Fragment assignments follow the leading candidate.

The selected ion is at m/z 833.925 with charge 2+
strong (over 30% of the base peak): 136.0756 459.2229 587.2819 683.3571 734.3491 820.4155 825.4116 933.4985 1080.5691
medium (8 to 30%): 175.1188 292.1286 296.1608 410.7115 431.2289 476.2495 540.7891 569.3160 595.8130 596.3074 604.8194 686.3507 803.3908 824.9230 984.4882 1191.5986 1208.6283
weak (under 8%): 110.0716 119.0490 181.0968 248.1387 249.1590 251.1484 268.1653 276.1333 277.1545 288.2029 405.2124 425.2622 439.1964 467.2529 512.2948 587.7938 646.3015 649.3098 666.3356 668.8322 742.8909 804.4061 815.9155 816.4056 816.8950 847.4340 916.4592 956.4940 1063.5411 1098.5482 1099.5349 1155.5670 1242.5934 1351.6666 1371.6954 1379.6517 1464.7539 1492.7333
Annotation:
| m/z | ion |
|---|---|
| 175.1188 | y1 +R |
| 288.2029 | y2 +L |
| 425.2622 | y3 +H |
| 512.2948 | y4 +S |
| 569.3160 | y5 +G |
| 683.3571 | y6 +N |
| 820.4155 | y7 +H |
| 410.7115 | y7^2 |
| 933.4985 | y8 +L |
| 467.2529 | y8^2 |
| 1080.5691 | y9 +F |
| 540.7891 | y9^2 |
| 1208.6283 | y10 +Q |
| 604.8194 | y10^2 |
| 1371.6954 | y11 +Y |
| 686.3507 | y11^2 |
| 742.8909 | y12^2 +L |
| 296.1608 | b3 +(pyro)-QAL |
| 459.2229 | b4 +Y |
| 587.2819 | b5 +Q |
| 734.3491 | b6 +F |
| 847.4340 | b7 +L |
| 984.4882 | b8 +H |
| 1098.5482 | b9 +N |
| 1155.5670 | b10 +G |
| 1242.5934 | b11 +S |
| 1379.6517 | b12 +H |
| 1492.7333 | b13 +L |
| 666.3356 | y6-17 |
| 803.3908 | y7-17 |
| 1063.5411 | y9-17 |
| 1191.5986 | y10-17 |
| 595.8130 | y10-18^2 |
| 596.3074 | y10-17^2 |
| 268.1653 | a3 |
| 431.2289 | a4 |
| 956.4940 | a8 |
| 824.9230 | precursor-18^2 |
| 825.4116 | precursor-17^2 |
| 248.1387 | int. QF-28 |
| 249.1590 | int. LY-28 |
| 251.1484 | int. LH |
| 276.1333 | int. QF |
| 277.1545 | int. LY |
| 292.1286 | int. YQ |
| 405.2124 | int. LYQ |
| 439.1964 | int. YQF |
| 476.2495 | int. ALYQ |
| 110.0716 | imm(H) |
| 136.0756 | imm(Y) |
Potential peptides:
1. (pyro)-QALYQFLHNGSHLR - 99%
PTMs: cyclisation to pyroglutamate on the N-terminus
Monoisotopic mass: 1665.8376 Da
Backbone bonds with an ion: 12 of 13
Source protein: Inositol hexakisphosphate kinase 3 (IP6K3, Q96PC2)
Position in protein: 282-295
Organism: Homo sapiens

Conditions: Source organism: Homo sapiens. Digestion enzyme: trypsin. These are HCD spectra.